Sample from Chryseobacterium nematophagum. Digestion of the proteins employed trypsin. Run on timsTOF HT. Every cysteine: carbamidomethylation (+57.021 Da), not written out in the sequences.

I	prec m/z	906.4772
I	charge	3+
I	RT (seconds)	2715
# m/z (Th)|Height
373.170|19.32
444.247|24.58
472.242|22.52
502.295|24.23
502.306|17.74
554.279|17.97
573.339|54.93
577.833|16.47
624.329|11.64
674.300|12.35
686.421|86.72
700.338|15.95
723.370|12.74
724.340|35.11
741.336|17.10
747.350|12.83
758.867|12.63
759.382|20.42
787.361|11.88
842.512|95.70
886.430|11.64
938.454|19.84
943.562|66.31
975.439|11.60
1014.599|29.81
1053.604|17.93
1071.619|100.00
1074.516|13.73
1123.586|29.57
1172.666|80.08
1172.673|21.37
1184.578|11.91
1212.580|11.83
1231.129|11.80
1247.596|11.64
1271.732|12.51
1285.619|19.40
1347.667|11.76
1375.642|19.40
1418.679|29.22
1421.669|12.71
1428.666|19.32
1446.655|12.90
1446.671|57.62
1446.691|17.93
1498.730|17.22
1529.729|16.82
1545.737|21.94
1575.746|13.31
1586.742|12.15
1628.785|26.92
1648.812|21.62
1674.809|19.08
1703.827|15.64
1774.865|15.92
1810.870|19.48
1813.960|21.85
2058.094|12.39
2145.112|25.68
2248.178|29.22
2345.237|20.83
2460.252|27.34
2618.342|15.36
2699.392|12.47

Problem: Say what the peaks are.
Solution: 373.170 is b4, 444.247 is a5, 472.242 is b5, 502.295 is y4, 573.339 is y5, 577.833 is y12-H2O 2+, 686.421 is y6, 747.350 is b8, 842.512 is y8, 938.454 is b19 2+, 943.562 is y9, 1014.599 is y10, 1053.604 is y11-H2O, 1071.619 is y11, 1123.586 is y22 2+, 1172.666 is y12, 1184.578 is a12, 1212.580 is b12, 1271.732 is y13, 1375.642 is b13, 1418.679 is a14, 1428.666 is b14-H2O, 1446.671 is b14, 1545.737 is b15, 1628.785 is b16-H2O, 1703.827 is b17, 1774.865 is b18, 2058.094 is y20, 2345.237 is y23, 2460.252 is y24, 2618.342 is y26

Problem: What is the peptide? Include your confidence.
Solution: VGTDVTSSSSKYYAVTGATGVLAQLNK (99%)

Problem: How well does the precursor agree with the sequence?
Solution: The expected m/z is 906.4713, making the error +6.6 ppm.